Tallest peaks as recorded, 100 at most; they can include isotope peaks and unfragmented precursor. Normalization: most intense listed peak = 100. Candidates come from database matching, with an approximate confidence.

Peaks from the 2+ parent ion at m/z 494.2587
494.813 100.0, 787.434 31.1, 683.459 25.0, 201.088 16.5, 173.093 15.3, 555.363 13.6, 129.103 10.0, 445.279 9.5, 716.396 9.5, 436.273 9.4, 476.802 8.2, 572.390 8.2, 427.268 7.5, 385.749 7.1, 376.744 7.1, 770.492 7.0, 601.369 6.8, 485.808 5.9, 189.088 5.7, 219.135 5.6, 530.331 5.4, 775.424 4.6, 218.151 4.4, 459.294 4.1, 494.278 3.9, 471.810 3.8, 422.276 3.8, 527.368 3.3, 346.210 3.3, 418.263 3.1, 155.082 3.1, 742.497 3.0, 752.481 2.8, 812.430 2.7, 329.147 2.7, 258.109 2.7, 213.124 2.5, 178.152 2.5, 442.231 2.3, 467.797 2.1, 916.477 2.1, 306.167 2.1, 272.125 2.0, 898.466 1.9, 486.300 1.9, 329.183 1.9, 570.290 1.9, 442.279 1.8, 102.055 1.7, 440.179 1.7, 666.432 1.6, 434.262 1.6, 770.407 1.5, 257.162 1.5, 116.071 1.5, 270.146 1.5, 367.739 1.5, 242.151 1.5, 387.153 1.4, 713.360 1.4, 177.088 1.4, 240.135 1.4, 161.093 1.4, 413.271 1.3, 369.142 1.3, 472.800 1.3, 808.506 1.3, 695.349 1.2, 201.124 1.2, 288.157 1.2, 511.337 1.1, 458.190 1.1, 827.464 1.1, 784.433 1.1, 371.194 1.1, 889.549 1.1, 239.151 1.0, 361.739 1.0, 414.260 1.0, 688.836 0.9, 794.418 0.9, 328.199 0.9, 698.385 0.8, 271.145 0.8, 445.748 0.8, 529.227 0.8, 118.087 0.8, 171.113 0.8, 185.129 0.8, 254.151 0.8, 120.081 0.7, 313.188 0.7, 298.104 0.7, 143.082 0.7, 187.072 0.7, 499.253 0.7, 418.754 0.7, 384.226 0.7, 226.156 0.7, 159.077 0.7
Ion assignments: y2 +AK 218.151, y3 +Q 346.210, y4 +L 459.294, y5 +A 530.331, y7 +QE 787.434, y8 +E 916.477, b2 +AE 201.088, b3 +Q 329.147, b4 +E 458.190, b5 +A 529.227, y1-H2O 129.103, y2-NH3 201.124, y3-H2O 328.199, y3-NH3 329.183, y7-NH3 770.407, y8-H2O 898.466, b4-H2O 440.179, a2 173.093, int ALQ 313.188, int EQE-H2O 369.142, int ALQA 384.226, int EQE 387.153, int QEAL 442.231, Imm-E 102.055
Candidates: {"AEQEALQAK": 0.99}
Modifications: none
Calculated mass: 986.5033 Da
Backbone bonds with an ion: 7 of 8
Protein match: Potassium voltage-gated channel subfamily E member 2 (KCNE2, Q9Y6J6)
Residues the ladder does not order: A8-K9

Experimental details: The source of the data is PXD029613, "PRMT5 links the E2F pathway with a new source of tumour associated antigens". The sample is from Homo sapiens. Immunopeptidomics of HLA class I peptides from HCT116 colon cancer cells treated with the PRMT5 inhibitor T1-44 or DMSO vehicle. The aim is to find retained-intron-derived peptides presented on MHC class I after PRMT5 inhibition. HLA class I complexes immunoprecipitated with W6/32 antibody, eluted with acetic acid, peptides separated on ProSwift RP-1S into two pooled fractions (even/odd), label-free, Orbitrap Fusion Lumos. Conditions of this sample: strain: HCT116; material: colon cancer cells. Sample preparation did not include digestion with a protease. Acquired on Orbitrap Fusion Lumos.